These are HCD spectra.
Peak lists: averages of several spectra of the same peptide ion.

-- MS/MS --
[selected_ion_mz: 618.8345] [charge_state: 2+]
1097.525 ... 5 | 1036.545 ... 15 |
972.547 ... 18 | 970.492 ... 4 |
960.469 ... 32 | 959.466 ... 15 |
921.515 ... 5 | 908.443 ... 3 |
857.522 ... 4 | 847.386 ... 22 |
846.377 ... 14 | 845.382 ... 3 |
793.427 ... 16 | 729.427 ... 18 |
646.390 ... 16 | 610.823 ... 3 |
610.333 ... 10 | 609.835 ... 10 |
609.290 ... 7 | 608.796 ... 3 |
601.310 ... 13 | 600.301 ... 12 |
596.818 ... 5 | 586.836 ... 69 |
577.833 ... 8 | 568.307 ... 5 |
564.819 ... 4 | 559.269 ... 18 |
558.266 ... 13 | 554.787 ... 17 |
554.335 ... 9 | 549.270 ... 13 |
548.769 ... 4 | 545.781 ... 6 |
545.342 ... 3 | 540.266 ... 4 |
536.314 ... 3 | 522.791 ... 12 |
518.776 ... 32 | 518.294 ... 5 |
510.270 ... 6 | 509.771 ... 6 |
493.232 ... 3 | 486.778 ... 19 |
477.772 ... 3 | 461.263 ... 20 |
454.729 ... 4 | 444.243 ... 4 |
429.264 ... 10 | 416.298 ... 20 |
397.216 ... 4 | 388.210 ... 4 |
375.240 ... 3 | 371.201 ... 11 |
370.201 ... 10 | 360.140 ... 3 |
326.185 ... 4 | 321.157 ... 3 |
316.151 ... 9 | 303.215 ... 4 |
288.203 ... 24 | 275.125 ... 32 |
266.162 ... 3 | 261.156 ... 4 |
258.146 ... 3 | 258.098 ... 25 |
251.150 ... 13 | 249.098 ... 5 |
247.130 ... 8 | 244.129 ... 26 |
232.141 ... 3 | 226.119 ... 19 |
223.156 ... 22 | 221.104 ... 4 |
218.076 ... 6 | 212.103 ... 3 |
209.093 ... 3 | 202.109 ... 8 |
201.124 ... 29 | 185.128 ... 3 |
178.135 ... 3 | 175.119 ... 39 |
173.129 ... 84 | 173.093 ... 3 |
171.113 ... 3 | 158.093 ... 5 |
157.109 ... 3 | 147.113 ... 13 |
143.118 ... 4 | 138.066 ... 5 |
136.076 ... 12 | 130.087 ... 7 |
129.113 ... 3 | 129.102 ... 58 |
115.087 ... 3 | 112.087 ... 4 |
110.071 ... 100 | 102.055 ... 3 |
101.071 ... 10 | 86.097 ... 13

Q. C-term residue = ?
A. Residue: lysine (K).

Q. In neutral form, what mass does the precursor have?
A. A neutral mass of 1235.654 Da follows from (m/z − 1.00728) × 2.

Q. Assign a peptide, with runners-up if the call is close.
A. TVDKM[+15.9949]TELRK
P(correct): 0.99

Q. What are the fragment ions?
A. Imm-L/I (86.097); Imm-E (102.055); Imm-R-NH3 (112.087); y1-H2O (129.102); Imm-R (129.113); y1-NH3 (130.087); y1 (147.113); a2 (173.129); b2 (201.124); y2 (303.215); b3 (316.151); y6-H2O++ (388.210); y6++ (397.216); y3 (416.298); y7-CH4SO++ (429.264); b4 (444.243); y7++ (461.263); y8-CH4SO++ (486.778); y8-H2O++ (509.771); y8-H2O++ isotope (510.270); y8++ (518.776); y9-CH4SO++ (536.314); y4 (545.342); b9++ (545.781); y9++ (568.307); prec-CH4SO++ (586.836); prec-H2O++ (609.835); prec-H2O++ isotope (610.333); y5 (646.390); y6-CH4SO (729.427); y6 (793.427); y7-CH4SO (857.522); y7 (921.515); y8-CH4SO (972.547); y8 (1036.545)

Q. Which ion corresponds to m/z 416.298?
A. m/z 416.298, ion y3, the last 3 residues (LRK), charge 1+.

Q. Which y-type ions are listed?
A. y1, y2, y3, y4, y5, y6, y7, y8 and y9.

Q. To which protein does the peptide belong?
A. Large ribosomal subunit protein uL10 (rplJ, P0A7J3), residues 34 to 43.